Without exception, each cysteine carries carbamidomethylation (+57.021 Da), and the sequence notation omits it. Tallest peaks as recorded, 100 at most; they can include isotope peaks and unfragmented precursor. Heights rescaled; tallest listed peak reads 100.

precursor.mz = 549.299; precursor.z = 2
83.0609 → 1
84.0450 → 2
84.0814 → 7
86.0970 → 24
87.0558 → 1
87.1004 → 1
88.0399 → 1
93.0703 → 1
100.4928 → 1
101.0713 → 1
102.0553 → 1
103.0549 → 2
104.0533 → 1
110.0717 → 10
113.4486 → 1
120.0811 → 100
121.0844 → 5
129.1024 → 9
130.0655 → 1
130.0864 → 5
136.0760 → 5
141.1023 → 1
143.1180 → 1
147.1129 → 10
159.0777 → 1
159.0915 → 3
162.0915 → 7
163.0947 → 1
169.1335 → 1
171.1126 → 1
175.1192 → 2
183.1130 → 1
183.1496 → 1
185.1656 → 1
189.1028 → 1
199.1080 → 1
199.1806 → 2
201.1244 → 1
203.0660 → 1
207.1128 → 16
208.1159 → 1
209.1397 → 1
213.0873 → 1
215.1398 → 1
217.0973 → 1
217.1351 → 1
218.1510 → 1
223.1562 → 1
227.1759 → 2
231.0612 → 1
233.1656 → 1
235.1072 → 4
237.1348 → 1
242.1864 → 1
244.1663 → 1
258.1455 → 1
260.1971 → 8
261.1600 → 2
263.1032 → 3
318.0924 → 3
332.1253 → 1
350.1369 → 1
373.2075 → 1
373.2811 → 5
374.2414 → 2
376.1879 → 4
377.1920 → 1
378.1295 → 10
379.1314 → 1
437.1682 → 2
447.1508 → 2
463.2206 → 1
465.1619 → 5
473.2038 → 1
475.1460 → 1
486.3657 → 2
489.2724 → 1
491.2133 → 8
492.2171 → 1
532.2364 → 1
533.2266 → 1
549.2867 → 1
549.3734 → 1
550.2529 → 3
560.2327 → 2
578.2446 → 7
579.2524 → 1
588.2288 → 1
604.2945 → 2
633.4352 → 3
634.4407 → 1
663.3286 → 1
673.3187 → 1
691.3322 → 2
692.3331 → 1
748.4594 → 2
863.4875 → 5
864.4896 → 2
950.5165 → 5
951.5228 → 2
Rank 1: FSDDFLILK (0.99)
Mods: none
Formula: C53H80N10O15
Theoretical neutral mass: 1096.5805 Da
Matched intensity: 77%
Backbone bonds with an ion: 8 of 8
Protein match: alpha-mannosidase (M513_10446, A0A085LUL6)
Position in protein: 664-672
Species: Trichuris suis
Peak identities:
mz,ion
120.0811,imm F
86.0970,imm L/I
207.1128,a2
147.1129,y1
378.1295,internal DDF
129.1024,y1-H2O
491.2133,internal DDFL
260.1971,y2
84.0814,imm K-NH3
950.5165,y8
121.0844,imm F+i
373.2811,y3
130.0864,y1-NH3
863.4875,y7
465.1619,b4
235.1072,b2
376.1879,internal DFL
633.4352,y5
263.1032,internal DF
318.0924,internal SDD
261.1600,internal FL
951.5228,y8+i
486.3657,y4
199.1806,internal LI-CO
864.4896,y7+i
748.4594,y6
227.1759,internal LI
447.1508,b4-H2O
437.1682,a4
374.2414,internal FLI
489.2724,internal DFLI
208.1159,a2+i
350.1369,b3
492.2171,internal DDFL+i
242.1864,y2-H2O
233.1656,internal FL-CO
88.0399,imm D
203.0660,internal SD
217.0973,b2-H2O
87.1004,imm L/I+i
379.1314,internal DDF+i
377.1920,internal DFL+i
332.1253,b3-H2O
634.4407,y5+i
231.0612,internal DD

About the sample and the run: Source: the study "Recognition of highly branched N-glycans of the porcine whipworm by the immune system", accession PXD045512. Derived from Trichuris suis. The study characterises N-glycans of the porcine whipworm Trichuris suis and tests their recognition by lectins, C-reactive protein and infected pig sera using a natural glycan microarray. The deposited LC-MS/MS run is a proteomic identification of a selected SDS-PAGE gel band from worm material. enzyme=trypsin. Mass spectrometer used: Q Exactive.